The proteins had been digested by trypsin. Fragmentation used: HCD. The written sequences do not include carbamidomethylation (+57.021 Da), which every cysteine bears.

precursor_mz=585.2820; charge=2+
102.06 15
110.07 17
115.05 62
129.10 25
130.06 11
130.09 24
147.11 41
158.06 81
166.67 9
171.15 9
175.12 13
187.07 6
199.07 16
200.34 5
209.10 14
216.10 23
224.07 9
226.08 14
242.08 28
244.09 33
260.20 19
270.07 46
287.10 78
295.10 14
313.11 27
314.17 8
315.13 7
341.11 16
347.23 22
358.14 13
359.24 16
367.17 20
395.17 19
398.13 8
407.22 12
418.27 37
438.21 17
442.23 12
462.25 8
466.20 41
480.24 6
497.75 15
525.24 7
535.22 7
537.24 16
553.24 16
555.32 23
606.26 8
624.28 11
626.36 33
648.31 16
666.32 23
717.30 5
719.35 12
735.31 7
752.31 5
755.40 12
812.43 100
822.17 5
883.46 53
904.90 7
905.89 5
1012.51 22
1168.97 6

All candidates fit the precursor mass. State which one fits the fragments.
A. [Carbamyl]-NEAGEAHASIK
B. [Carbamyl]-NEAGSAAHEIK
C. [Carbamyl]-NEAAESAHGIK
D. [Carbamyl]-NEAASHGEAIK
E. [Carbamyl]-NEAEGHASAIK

[Carbamyl]-NEAGEAHASIK, listed as A. In terms of matched b and y ions, the counts are 14 for A, 10 for B, 9 for C, 9 for D and 12 for E.

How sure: 99%
Peaks accounted for:
| m/z | ion |
|---|---|
| 147.11 | y1 |
| 260.20 | y2 |
| 347.23 | y3 |
| 418.27 | y4 |
| 555.32 | y5 |
| 626.36 | y6 |
| 755.40 | y7 |
| 812.43 | y8 |
| 883.46 | y9 |
| 442.23 | y9(2+) |
| 1012.51 | y10 |
| 158.06 | b1 |
| 287.10 | b2 |
| 358.14 | b3 |
| 129.10 | y1-18 |
| 130.09 | y1-17 |
| 497.75 | y10-18(2+) |
| 270.07 | b2-17 |
| 341.11 | b3-17 |
| 398.13 | b4-17 |
| 130.06 | a1 |
| 187.07 | GE internal |
| 209.10 | AH internal |
| 367.17 | AHAS internal |
| 395.17 | GEAH internal |
| 102.06 | E immonium |
| 110.07 | H immonium |